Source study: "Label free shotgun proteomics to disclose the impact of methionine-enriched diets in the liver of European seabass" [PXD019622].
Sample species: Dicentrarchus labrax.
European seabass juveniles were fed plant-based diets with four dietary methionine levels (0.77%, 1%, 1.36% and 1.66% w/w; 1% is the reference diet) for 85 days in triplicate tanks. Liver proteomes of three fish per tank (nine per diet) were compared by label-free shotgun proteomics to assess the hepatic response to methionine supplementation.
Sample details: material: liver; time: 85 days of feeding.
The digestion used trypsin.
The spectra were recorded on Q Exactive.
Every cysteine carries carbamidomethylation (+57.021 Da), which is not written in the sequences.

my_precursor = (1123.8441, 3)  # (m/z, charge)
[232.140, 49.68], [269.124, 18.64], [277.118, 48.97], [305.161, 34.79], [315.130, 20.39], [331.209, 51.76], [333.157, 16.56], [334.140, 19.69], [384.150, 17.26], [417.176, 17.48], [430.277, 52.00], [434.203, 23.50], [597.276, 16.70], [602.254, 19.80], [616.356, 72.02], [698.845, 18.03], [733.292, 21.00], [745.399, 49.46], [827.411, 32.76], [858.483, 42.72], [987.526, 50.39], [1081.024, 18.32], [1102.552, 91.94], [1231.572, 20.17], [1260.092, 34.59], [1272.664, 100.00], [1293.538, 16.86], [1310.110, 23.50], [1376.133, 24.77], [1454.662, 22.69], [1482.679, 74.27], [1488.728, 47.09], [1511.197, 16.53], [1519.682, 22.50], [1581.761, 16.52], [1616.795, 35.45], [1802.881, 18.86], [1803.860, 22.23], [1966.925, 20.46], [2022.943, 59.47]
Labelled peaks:
y2 +GR	232.140
y3 +V	331.209
y4 +V	430.277
y5 +W	616.356
y6 +E	745.399
y7 +L	858.483
y8 +E	987.526
y9 +D	1102.552
y11 +GI	1272.664
y13 +SE	1488.728
y15 +GA	1616.795
y19	2022.943
y25^2+	1310.110
y28^2+ +GTM	1454.662
b4	333.157
b7-H2O	602.254
b8-H2O	733.292
a4	305.161
int(FE)	277.118
int(GEGA)	315.130
int(FEG)	334.140
Peptide matches:
* GGAFEGTMTGPFGHGYGEGASEGIDELEWVVGR (prob. 0.99)
Modified residues: none
Formula: C148H213N39O50S
Backbone bonds with an ion: 15 of 32
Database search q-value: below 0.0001
Protein's organism: Dicentrarchus labrax
Neutral mass: 3368.510 Da